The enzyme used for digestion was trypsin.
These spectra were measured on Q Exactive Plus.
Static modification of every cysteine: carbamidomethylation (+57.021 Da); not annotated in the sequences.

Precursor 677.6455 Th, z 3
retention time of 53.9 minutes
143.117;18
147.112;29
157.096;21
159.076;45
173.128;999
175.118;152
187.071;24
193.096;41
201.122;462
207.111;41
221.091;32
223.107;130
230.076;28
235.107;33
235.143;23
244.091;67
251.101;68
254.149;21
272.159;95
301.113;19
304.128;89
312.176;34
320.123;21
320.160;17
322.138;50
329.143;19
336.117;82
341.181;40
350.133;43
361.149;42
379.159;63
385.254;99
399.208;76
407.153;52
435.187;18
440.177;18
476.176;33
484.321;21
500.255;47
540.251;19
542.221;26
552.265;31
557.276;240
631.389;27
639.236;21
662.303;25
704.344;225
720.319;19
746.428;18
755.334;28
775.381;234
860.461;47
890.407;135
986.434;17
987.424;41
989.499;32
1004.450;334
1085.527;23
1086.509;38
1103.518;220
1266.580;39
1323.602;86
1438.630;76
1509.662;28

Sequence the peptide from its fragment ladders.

The 3+ precursor ion, m/z 677.6455, has neutral mass 2029.915 Da.

Take water plus a proton (19.018) as the start and read the y series from the C-terminus:
y1 175.118: +156.100 = R
y2 312.176: +137.058 = H
y3 399.208: +87.032 = S
y4 500.255: +101.047 = T
y5 557.276: +57.021 = G
y6 704.344: +147.068 = F
y7 775.381: +71.037 = A
y8 890.407: +115.026 = D
y9 1004.450: +114.043 = N
y10 1103.518: +99.068 = V
y11 1266.580: +163.062 = Y
y12 1323.602: +57.022 = G
y13 1438.630: +115.028 = D
y14 1509.662: +71.032 = A
Last y -> MH+ (whole peptide): 521.26 = a stretch of undetermined residues

b series, N-terminal end first, starting from the mass of a proton (1.007):
b2 201.122: +200.115 = perhaps L/I + S, or T + V (order unknown)
b3 272.159: +71.037 = A

b 272.159 plus y 1509.662 differs from the neutral mass plus two protons by 250.11 = perhaps S + Y (order unknown)

These singly charged ions give only part of the sequence: <gap 200.115>A<gap 250.11>ADGYVNDAFGTSHR.

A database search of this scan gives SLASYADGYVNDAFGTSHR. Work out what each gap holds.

Gap 200.115 -> SL (200.116)
Gap 250.11 -> SY (250.095)
Total: 2029.913 Da calculated, 2029.915 Da from the precursor.

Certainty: 99%
Identified fragments: 173.128: a2, 201.122: b2, 1004.450: y9, 557.276: y5, 775.381: y7, 704.344: y6, 1103.518: y10, 175.118: y1, 890.407: y8, 223.107: int(SY-CO), 272.159: b3, 304.128: int(ASY-H2O), 1323.602: y12, 336.117: int(DGY), 1438.630: y13, 399.208: y3, 251.101: int(SY), 244.091: int(ADG), 407.153: int(YADG), 322.138: int(ASY), 500.255: y4, 159.076: int(AS), 350.133: int(YAD), 987.424: y9-NH3, 207.111: int(YA-CO), 193.096: int(GY-CO), 341.181: b4-H2O, 1266.580: y11, 312.176: y2, 235.107: int(YA), 221.091: int(GY), 552.265: y10++, 230.076: int(ND), 755.334: y14++, 1509.662: y14, 662.303: y12++, 187.071: int(AD), 254.149: b3-H2O, 540.251: y5-NH3, 329.143: int(VND), 301.113: int(NDA), 435.187: int(DGYV), 320.160: int(GYV), 986.434: y9-H2O